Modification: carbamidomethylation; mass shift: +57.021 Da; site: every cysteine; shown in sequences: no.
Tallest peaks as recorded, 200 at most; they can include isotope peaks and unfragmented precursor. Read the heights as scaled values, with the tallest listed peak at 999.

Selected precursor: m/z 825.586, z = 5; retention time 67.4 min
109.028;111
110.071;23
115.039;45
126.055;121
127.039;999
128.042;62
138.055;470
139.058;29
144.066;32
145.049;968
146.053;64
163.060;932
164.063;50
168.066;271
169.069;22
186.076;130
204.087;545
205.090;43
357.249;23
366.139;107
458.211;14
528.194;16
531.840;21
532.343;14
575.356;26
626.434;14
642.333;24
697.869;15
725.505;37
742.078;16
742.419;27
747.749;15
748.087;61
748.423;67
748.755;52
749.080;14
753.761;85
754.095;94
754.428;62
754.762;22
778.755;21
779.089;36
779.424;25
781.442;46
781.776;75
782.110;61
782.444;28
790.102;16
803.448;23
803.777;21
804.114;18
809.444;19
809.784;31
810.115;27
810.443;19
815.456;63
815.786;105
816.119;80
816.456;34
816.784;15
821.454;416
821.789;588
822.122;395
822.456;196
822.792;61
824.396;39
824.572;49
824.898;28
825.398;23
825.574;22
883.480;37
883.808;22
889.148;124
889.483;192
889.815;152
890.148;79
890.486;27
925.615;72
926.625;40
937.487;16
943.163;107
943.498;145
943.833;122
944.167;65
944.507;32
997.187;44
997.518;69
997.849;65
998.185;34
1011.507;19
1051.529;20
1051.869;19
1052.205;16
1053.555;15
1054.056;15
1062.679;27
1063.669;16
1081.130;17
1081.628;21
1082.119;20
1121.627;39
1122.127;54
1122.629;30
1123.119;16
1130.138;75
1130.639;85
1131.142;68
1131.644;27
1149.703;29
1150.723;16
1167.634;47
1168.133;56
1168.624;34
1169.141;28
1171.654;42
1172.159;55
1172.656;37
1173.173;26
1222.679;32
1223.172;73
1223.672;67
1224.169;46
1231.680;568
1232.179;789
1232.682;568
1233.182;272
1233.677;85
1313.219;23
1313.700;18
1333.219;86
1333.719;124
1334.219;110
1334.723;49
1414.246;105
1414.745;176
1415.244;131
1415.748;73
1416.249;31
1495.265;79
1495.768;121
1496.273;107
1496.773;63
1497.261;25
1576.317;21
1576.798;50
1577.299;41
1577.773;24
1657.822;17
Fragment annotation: y_3 at 357.25; y_5 at 626.43; y_6 at 725.51; y_8 at 925.62; y_9 at 1062.68; y_9(2+) at 531.84; y_10 at 1149.70; y_10(2+) at 575.36; b_3 at 458.21; b_5 at 642.33; b_9 at 1011.51; HexNAc fragment at 138.06; HexNAc fragment at 144.07; HexNAc-2H2O at 168.07; HexNAc-H2O at 186.08; HexNAc at 204.09; HexHexNAc at 366.14; Hex2HexNAc at 528.19; Y0(3+) at 753.76; Y1(3+) at 821.45; Y2(3+) at 889.15; Y3(3+) at 943.16; Y4(3+) at 997.19; Y0(2+) at 1130.14; Y1(2+) at 1231.68; Y2(2+) at 1333.22; Y3(2+) at 1414.25; Y4(2+) at 1495.27; imm(H) at 110.07; HexNAc fragment M+1 at 139.06; HexNAc-2H2O M+1 at 169.07; HexNAc M+1 at 205.09; y_9(2+) M+1 at 532.34; Y0(3+) M+1 at 754.10; Y0(3+) M+2 at 754.43; Y0(3+) M+3 at 754.76; Y1(3+) M+1 at 821.79; Y1(3+) M+2 at 822.12; Y1(3+) M+3 at 822.46; Y2(3+) M+1 at 889.48; Y2(3+) M+2 at 889.82; Y2(3+) M+3 at 890.15; y_8 M+1 at 926.63; Y3(3+) M+1 at 943.50; Y3(3+) M+2 at 943.83; Y3(3+) M+3 at 944.17; Y4(3+) M+1 at 997.52; Y4(3+) M+2 at 997.85; Y4(3+) M+3 at 998.19; Y0(2+) M+1 at 1130.64; Y0(2+) M+2 at 1131.14; Y0(2+) M+3 at 1131.64; Y1(2+) M+1 at 1232.18; Y1(2+) M+2 at 1232.68; Y1(2+) M+3 at 1233.18; Y2(2+) M+1 at 1333.72; Y2(2+) M+2 at 1334.22; Y2(2+) M+3 at 1334.72; Y3(2+) M+1 at 1414.75; Y3(2+) M+2 at 1415.24; Y3(2+) M+3 at 1415.75; Y4(2+) M+1 at 1495.77; Y4(2+) M+2 at 1496.27; Y4(2+) M+3 at 1496.77
Possible identities:
1. WDRIAPASN[+1864.6342]VSHTVVLRPLK - very likely, 90%
Chemical formula: C172H283N33O82
Calculated monoisotopic mass: 4122.8989 Da
Bond coverage: 9 of 19
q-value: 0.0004
Source protein: Translocon-associated protein subunit beta (Ssr2, Q9CPW5)
Protein's organism: Mus musculus

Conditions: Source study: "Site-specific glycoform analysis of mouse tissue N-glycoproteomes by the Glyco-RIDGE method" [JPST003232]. The sample is from Mus musculus. Sample conditions: material: liver. Proteolytic enzyme: trypsin. Instrument of acquisition: LTQ Orbitrap Velos.